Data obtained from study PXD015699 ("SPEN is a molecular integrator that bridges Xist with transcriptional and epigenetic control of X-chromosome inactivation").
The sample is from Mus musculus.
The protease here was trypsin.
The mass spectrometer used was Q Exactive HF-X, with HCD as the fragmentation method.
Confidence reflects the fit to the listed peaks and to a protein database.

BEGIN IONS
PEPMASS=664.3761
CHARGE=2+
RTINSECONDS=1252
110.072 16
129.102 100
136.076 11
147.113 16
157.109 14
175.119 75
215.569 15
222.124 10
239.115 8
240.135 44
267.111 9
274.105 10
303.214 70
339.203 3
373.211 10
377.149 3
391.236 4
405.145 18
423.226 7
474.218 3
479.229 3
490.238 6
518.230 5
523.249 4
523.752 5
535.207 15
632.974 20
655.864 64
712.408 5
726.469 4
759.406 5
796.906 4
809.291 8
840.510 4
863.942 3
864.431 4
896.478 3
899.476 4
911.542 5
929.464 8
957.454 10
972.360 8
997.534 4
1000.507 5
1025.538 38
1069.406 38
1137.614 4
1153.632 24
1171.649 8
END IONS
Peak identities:
  157.109 y(1)-H2O
  175.119 y(1)
  303.214 y(2)
  655.864 p-NH3^2+
  712.408 b(7)
  997.534 y(9)-H2O
  1025.538 b(10)
  1153.632 b(11)
  1171.649 y(11)
Putative peptide: RGVLQSAPSEKR, probable
Elemental formula: C55H98N20O18 | Calculated mass: 1326.7368 Da | Precursor mass error: +0.6 ppm | Intensity explained: 40% | Bond coverage: 4 of 11 | Protein: Ankyrin repeat domain-containing protein 11 (Ankrd11, E9Q4F7) | Protein positions: 601-612 | Order taken from the database: G2-A7, P8-E10